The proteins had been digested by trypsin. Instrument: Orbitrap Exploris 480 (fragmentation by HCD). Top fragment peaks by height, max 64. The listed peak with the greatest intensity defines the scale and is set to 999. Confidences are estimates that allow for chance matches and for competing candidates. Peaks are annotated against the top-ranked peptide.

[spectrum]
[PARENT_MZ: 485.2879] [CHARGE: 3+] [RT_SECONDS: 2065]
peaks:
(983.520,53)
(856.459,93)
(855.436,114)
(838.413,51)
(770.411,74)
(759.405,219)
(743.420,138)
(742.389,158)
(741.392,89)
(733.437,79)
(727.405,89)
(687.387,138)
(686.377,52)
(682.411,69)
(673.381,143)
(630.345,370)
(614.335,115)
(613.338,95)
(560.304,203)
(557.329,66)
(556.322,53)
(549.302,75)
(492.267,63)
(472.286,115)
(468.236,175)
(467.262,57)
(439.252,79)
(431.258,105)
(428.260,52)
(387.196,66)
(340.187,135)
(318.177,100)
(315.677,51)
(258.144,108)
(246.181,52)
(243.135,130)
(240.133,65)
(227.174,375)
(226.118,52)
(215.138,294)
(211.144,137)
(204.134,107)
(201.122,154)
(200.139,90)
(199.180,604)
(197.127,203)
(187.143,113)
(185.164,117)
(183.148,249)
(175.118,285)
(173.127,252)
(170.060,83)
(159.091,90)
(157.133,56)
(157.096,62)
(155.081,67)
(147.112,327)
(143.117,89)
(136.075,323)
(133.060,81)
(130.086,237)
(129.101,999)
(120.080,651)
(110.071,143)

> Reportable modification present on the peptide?
No, none to report.

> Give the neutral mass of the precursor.
Neutral mass = 3 × (m/z − 1.00728) = 1452.842 Da.

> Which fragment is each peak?
* 129.101 = y1-H2O
* 147.112 = y1
* 215.138 = b2
* 130.086 = y1-NH3
* 197.127 = b2-H2O
* 560.304 = y5
* 673.381 = y6
* 187.143 = a2
* 204.134 = y2
* 431.258 = y4
* 318.177 = y3
* 682.411 = b6
* 556.322 = y10 2+

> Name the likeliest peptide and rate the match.
ITKPLEVIEINGK
P(correct): 99%
Runners-up: none in contention

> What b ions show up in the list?
b2 and b6.

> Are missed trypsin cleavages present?
No.